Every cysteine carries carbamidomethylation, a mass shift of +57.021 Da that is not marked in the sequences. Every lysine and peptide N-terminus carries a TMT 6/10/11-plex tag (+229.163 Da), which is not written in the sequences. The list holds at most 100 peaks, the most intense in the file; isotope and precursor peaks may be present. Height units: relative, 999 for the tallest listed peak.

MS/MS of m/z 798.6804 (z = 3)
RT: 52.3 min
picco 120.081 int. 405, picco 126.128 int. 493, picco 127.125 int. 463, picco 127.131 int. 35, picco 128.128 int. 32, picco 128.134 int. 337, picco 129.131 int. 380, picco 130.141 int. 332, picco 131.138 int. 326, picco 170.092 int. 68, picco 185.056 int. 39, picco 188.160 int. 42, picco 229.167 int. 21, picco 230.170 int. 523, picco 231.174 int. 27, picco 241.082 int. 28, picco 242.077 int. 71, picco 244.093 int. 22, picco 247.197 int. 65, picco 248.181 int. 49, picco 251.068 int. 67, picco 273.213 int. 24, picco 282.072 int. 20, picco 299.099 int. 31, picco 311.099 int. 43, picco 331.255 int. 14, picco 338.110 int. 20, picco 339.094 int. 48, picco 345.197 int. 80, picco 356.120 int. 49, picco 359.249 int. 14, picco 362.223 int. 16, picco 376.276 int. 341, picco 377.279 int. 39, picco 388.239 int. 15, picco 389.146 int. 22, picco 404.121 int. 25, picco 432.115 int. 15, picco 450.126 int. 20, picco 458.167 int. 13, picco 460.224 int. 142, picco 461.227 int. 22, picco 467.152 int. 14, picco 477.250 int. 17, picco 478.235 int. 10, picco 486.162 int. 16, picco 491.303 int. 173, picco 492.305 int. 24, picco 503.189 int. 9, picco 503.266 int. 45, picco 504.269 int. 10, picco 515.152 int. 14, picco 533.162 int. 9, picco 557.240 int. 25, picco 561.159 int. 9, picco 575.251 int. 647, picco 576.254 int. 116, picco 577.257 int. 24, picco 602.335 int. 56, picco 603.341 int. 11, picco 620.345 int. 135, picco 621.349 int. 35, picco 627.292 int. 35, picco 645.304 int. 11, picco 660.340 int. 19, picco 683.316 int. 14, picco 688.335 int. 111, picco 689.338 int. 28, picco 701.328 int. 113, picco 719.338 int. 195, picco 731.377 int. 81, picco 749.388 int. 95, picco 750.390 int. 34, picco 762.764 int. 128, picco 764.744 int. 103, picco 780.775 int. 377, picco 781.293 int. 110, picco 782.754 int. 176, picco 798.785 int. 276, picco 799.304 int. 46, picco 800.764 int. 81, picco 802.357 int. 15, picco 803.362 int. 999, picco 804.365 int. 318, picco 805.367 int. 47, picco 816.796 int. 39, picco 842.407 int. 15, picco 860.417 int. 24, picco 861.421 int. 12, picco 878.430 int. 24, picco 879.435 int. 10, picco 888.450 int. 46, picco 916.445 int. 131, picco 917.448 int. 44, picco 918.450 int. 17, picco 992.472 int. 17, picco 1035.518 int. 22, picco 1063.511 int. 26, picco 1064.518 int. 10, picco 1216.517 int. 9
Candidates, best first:
#1 DDDIDLFGS[Phospho]DNEEEDK, 99%
Mods: phosphorylation on S9; Precursor error: -0.3 ppm; Intensity explained: 73%; Bond coverage: 13 of 15; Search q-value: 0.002; Protein match: Elongation factor 1-delta (EEF1D, P29692); Position in protein: 154-169; Organism: Homo sapiens; Measured neutral mass: 2393.019 Da; Order not shown by the fragments: G8-D10
Identified fragments: 120.081 immonium F; 126.128 reporter; 127.125 reporter; 127.131 reporter; 128.128 reporter; 128.134 reporter; 129.131 reporter; 130.141 reporter; 131.138 reporter; 230.170 cleaved tag; 231.174 cleaved tag iso1; 244.093 int. NE; 345.197 b1; 359.249 y1-NH3; 376.276 y1; 377.279 y1 iso1; 460.224 b2; 461.227 b2 iso1; 491.303 y2; 492.305 y2 iso1; 557.240 b3-H2O; 575.251 b3; 576.254 b3 iso1; 577.257 b3 iso2; 602.335 y3-H2O; 603.341 y3-H2O iso1; 620.345 y3; 621.349 y3 iso1; 660.340 a4; 688.335 b4; 689.338 b4 iso1; 731.377 y4-H2O; 749.388 y4; 750.390 y4 iso1; 803.362 b5; 804.365 b5 iso1; 805.367 b5 iso2; 860.417 y5-H2O; 861.421 y5-H2O iso1; 878.430 y5; 879.435 y5 iso1; 888.450 a6; 916.445 b6; 917.448 b6 iso1; 918.450 b6 iso2; 992.472 y6; 1035.518 a7; 1063.511 b7; 1064.518 b7 iso1

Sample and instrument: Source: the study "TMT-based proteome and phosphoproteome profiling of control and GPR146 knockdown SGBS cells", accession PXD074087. Sample organism: Homo sapiens. Sample details: strain: SGBS; material: preadipocyte cells; extract: TiO2-enriched phosphopeptides; multiplexed conditions: control and GPR146 knockdown, 3 replicates each. The proteins had been digested by trypsin. MS2 spectra: HCD, acquired on Orbitrap Fusion Lumos.